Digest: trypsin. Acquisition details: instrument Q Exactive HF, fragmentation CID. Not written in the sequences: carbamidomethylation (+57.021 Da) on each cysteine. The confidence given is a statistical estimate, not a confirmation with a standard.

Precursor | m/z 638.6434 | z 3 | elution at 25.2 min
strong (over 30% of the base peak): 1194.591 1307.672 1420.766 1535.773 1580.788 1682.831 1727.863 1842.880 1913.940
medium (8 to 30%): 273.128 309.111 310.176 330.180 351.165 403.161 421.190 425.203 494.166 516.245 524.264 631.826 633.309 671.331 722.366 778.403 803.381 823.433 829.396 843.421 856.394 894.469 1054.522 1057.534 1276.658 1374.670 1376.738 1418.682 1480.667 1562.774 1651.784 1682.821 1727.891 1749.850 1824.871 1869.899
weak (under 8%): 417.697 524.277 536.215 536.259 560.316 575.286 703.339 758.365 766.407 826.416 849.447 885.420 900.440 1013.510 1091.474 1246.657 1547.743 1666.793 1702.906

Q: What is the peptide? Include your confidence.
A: ADFCIIHYAGK[Glutaryl]VDYK (prob. 0.90)

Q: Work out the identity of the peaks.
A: 310.18 -> y_2+ +YK, 425.20 -> y_3+ +D, 524.28 -> y_4+ +V, 766.41 -> y_5+ +K[Glutaryl], 823.43 -> y_6+ +G, 894.47 -> y_7+ +A, 1057.53 -> y_8+ +Y, 1194.59 -> y_9+ +H, 1307.67 -> y_10+ +I, 1420.77 -> y_11+ +I, 1580.79 -> y_12+ +C, 1727.86 -> y_13+ +F, 1842.88 -> y_14+ +D, 494.17 -> b_4+, 1562.77 -> y_12-H2O+, 1824.87 -> y_14-H2O+, 1913.94 -> precursor+

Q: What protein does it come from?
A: Myosin-10 (Myh10, Q61879), residues 573 to 587 (shared; other genes: 1).

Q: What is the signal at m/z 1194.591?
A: Identity of m/z 1194.591: y_9+ - the last 9 residues (HYAGKVDYK), charge 1+.

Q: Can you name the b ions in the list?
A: b4.

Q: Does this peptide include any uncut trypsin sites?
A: None were missed.